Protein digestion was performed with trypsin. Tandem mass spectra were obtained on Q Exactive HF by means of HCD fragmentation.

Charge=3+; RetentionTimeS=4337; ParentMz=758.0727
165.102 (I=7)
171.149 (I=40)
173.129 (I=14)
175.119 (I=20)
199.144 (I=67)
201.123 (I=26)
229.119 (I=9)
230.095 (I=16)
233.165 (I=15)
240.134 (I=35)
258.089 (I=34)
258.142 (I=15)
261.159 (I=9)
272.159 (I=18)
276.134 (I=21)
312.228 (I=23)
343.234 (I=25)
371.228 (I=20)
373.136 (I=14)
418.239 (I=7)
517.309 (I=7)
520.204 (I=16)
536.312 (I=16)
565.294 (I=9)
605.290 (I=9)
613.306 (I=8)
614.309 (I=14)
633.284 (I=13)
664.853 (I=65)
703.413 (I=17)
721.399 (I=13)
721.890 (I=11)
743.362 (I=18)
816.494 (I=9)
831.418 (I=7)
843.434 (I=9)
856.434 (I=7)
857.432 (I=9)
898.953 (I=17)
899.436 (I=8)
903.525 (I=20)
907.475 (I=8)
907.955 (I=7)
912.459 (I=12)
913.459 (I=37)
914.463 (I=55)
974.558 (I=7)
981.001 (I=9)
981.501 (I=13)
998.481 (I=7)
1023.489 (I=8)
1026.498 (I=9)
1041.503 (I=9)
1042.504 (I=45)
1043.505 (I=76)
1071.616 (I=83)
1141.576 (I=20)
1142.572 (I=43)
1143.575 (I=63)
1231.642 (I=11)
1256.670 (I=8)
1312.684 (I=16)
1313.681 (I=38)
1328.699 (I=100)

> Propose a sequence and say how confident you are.
1. VVIFQEDIPC[+57.0215]PASLSVVKDR: confident

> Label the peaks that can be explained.
171.149 -> a2, 175.119 -> y1, 199.144 -> b2, 272.159 -> internal ASL, 312.228 -> b3, 373.136 -> internal QED, 418.239 -> y3, 517.309 -> y4, 520.204 -> internal FQED, 536.312 -> y10 2+, 664.853 -> y12 2+, 703.413 -> y6, 721.399 -> y13 2+, 816.494 -> y7, 831.418 -> b7, 843.434 -> y15 2+, 898.953 -> y16-NH3 2+, 903.525 -> y8, 974.558 -> y9, 981.001 -> y17 2+, 981.501 -> y17 2+ isotope, 1071.616 -> y10, 1231.642 -> y11, 1328.699 -> y12

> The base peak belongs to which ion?
m/z 1328.699 represents y12, namely the last 12 residues (PCPASLSVVKDR), charge 1+.

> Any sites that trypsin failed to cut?
Count: 1. Location: after K18.